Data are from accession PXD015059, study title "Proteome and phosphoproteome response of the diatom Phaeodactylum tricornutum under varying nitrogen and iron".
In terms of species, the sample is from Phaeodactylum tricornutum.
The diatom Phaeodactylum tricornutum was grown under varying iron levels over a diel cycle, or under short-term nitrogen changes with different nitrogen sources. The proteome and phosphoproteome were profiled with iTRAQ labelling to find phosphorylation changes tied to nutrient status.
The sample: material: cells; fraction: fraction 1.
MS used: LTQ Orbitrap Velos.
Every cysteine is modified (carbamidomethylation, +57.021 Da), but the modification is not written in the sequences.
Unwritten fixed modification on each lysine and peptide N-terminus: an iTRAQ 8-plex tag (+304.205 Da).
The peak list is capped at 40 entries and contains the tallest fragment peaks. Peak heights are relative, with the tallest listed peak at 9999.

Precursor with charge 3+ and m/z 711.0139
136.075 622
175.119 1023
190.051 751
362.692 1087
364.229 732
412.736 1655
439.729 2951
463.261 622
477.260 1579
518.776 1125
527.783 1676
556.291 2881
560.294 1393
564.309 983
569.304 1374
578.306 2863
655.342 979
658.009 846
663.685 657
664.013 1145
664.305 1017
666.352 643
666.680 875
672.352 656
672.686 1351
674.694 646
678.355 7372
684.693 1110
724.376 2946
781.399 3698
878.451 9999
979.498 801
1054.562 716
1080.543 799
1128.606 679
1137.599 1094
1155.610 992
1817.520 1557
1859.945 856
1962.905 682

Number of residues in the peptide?
15 residues long.

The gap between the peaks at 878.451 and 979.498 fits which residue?
Taking the difference yields 101.047, in agreement with threonine (T), residue mass 101.048.

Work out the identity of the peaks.
y1 175.119, y6++ 362.692, b4-H3PO4++ 412.736, y8++ 439.729, b5-H3PO4++ 477.260, b6-H3PO4++ 527.783, y4 556.291, b7-H3PO4++ 578.306, b9-H3PO4++ 655.342, prec-H3PO4+++ 678.355, y6 724.376, y7 781.399, y8 878.451, y9 979.498, b6-H3PO4 1054.562, y10 1080.543, b7-H3PO4 1155.610

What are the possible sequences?
RFFS(ph)ETTPGPASFFR [99%]

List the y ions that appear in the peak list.
y1, y4, y6, y7, y8, y9 and y10.

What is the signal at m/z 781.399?
Peak m/z 781.399 -> y7: the last 7 residues (GPASFFR), charge 1+.

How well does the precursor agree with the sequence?
Referenced to the computed m/z of 711.0154, the error is -2.1 ppm.